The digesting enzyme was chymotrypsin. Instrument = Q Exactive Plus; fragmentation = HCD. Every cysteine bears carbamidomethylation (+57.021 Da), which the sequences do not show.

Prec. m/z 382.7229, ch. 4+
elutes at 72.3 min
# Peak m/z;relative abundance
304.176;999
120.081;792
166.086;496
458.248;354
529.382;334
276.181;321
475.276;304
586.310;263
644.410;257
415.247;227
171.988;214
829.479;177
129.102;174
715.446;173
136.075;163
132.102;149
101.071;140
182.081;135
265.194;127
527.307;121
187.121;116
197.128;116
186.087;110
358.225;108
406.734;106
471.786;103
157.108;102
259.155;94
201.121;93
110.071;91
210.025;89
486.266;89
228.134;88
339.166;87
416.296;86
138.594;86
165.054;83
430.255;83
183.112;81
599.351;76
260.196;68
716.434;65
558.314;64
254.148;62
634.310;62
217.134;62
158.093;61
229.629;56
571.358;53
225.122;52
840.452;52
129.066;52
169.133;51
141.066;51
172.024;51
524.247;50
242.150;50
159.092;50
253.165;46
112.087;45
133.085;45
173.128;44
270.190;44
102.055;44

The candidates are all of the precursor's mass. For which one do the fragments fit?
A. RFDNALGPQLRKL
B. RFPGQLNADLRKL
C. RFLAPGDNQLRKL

Answer: B
Matches among the b and y ions: 6 for A, 16 for B and 6 for C.

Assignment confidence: 99%
Peak identities: 101.071 is Imm-Q, 112.087 is Imm-R-NH3, 120.081 is Imm-F, 132.102 is y1, 158.093 is int GQ-CO, 186.087 is int GQ, 201.121 is b3²⁺, 228.134 is int LN, 229.629 is b4²⁺, 242.150 is int QL, 260.196 is y2, 265.194 is y4²⁺, 270.190 is int LR, 276.181 is a2, 304.176 is b2, 358.225 is y6²⁺, 406.734 is y7-NH3²⁺, 415.247 is y7²⁺, 416.296 is y3, 430.255 is a4, 458.248 is b4, 471.786 is y8²⁺, 527.307 is y9-NH3²⁺, 529.382 is y4, 558.314 is a5, 586.310 is b5, 644.410 is y5, 715.446 is y6, 829.479 is y7